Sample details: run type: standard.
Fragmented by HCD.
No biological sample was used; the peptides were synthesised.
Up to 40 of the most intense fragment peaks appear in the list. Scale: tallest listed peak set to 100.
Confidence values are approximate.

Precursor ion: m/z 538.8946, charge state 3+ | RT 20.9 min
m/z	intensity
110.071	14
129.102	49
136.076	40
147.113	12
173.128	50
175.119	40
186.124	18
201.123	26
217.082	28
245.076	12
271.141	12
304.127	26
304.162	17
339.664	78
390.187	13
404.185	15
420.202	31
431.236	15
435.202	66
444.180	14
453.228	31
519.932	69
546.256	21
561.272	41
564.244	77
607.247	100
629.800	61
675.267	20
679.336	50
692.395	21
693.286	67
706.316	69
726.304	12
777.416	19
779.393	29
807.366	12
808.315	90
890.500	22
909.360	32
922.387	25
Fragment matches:
y1 175.119
y2 304.162
y3 435.202
y4 564.244
y5 693.286
y6 808.315
y7 909.360
y12++ 726.304
b5 607.247
b5++ 304.127
b6 706.316
b7 807.366
b7++ 404.185
b8 922.387
int(VT-CO) 173.128
int(VT) 201.123
int(TD) 217.082
int(DE) 245.076
int(GRDD) 444.180
Imm-Y 136.076
Likeliest peptide: YGRDDVTDEEMER (prob. 0.99)
Share of listed intensity explained: 57%
Cleavages seen: 9 of 12